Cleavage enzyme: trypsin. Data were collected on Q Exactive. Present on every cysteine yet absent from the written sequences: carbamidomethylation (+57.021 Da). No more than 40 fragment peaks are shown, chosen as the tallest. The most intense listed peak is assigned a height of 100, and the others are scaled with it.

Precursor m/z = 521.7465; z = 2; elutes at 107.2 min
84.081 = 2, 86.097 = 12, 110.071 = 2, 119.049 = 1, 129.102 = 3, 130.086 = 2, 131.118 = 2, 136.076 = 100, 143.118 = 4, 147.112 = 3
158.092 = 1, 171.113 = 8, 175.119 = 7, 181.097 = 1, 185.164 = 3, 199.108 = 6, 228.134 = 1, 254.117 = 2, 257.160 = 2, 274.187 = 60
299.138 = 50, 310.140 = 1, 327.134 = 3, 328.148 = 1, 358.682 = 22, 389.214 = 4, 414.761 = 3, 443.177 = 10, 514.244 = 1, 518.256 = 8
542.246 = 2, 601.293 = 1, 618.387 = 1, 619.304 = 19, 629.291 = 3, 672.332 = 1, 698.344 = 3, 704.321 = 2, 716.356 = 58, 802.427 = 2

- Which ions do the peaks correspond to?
  136.076 [imm(Y)] | 158.092 [y1-NH3] | 171.113 [int PT-CO] | 175.119 [y1] | 181.097 [int PT-H2O] | 199.108 [int PT] | 257.160 [y2-NH3] | 274.187 [y2] | 299.138 [a2] | 310.140 [int PTE-H2O] | 327.134 [b2] | 328.148 [int PTE] | 358.682 [y6^2+] | 389.214 [y3] | 443.177 [int PTED] | 518.256 [y4] | 542.246 [int PTEDV] | 601.293 [y5-H2O] | 619.304 [y5] | 698.344 [y6-H2O] | 716.356 [y6]

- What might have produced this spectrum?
  YYPTEDVR (secure, 99%)

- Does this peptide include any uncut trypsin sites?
  It has none.

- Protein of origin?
  Large ribosomal subunit protein eL6 (rpl6, Q567N5), residues 92 to 99.

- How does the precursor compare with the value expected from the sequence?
  Theoretical m/z = 521.7456, thus error = +1.7 ppm.